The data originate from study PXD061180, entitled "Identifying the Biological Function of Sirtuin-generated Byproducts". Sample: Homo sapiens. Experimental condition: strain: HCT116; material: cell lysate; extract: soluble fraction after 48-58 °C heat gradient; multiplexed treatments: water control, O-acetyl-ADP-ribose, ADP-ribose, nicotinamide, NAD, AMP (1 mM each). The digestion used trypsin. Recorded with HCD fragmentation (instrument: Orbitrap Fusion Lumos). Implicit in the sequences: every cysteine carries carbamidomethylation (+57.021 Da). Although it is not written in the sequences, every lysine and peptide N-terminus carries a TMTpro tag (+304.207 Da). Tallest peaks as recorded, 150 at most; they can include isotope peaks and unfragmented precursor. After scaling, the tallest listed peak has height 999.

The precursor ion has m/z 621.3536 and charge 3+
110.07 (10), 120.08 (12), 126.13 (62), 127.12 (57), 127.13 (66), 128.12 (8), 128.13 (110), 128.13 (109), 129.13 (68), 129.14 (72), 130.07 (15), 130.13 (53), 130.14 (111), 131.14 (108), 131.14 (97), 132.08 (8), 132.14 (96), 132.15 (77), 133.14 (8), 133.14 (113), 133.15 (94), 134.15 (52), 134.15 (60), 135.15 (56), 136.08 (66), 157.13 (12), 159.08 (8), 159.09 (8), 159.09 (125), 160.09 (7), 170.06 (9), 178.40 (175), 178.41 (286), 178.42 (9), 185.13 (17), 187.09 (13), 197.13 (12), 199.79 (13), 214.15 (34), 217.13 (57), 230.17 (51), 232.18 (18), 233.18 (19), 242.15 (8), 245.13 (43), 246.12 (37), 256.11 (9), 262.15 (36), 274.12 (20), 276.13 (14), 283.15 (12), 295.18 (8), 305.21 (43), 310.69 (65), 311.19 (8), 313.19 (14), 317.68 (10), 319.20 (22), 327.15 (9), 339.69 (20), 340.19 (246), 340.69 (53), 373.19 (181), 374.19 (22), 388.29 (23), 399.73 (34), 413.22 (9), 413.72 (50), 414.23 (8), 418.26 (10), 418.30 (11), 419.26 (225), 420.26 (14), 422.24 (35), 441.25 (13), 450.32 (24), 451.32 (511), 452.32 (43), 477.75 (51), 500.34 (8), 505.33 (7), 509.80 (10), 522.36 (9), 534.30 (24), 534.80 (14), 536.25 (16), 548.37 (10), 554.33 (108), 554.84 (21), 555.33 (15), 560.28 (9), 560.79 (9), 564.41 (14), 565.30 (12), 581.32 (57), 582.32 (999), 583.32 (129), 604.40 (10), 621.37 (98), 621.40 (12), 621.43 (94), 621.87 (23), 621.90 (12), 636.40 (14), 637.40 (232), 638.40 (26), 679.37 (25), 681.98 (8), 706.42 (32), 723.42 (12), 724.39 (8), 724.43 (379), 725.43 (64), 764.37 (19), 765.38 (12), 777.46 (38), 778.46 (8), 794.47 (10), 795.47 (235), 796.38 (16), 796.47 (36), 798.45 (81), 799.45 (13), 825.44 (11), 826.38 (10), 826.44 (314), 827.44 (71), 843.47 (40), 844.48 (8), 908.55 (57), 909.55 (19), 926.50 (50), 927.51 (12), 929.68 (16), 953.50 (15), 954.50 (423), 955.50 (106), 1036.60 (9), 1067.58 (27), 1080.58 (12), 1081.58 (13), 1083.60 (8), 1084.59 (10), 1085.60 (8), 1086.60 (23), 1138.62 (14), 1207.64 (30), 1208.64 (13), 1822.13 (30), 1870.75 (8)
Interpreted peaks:
ion	m/z
b2+	582.32
y1+	451.32
b5+	954.50
y3+	724.43
b4+	826.44
y4+	795.47
y2+	637.40
b1+	419.26
internal PFQ	373.19
b2+ isotope	583.32
imm W	159.09
tag reporter	133.14
tag reporter	130.14
tag reporter	128.13
tag reporter	128.13
a2+	554.33
tag reporter	131.14
b5+ isotope	955.50
tag reporter	131.14
tag reporter	132.14
tag reporter	133.15
a4+	798.45
tag reporter	132.15
tag reporter	129.14
b4+ isotope	827.44
tag reporter	129.13
tag reporter	127.13
imm Y	136.08
y2-NH3++	310.69
y3+ isotope	725.43
tag reporter	126.13
tag reporter	134.15
y5+	908.55
internal PF-CO	217.13
tag reporter	127.12
tag reporter	135.15
tag reporter	130.13
tag reporter	134.15
a5+	926.50
y1+ isotope	452.32
internal PF	245.13
cleaved tag	305.21
y4-H2O+	777.46
internal SW-CO	246.12
y4+ isotope	796.47
internal QI-CO	214.15
y3-H2O+	706.42
b8-H2O+	1207.64
b6+	1067.58
y2+ isotope	638.40
b3+	679.37
y2++	319.20
internal PFQ isotope	374.19
internal SW	274.12
y5+ isotope	909.55
internal IA	185.13
internal YPFQ	536.25
a2+ isotope	555.33
b1+ isotope	420.26
b7+	1138.62
internal QIA	313.19
internal FQ	276.13
b8-H2O+ isotope	1208.64
a4+ isotope	799.45
b2-NH3+	565.30
internal IA-CO	157.13
a5+ isotope	927.51
imm F	120.08
y6-H2O++	509.80
y6+	1036.60
internal SW-H2O	256.11
tag reporter	133.14
tag reporter	128.12
internal QI	242.15
y2-NH3++ isotope	311.19
y4-H2O+ isotope	778.46
internal AS	159.08
imm W isotope	160.09
Possible sequences:
- NYPFQIASWK 99%
Organism: Homo sapiens
Precursor neutral mass: 1861.039 Da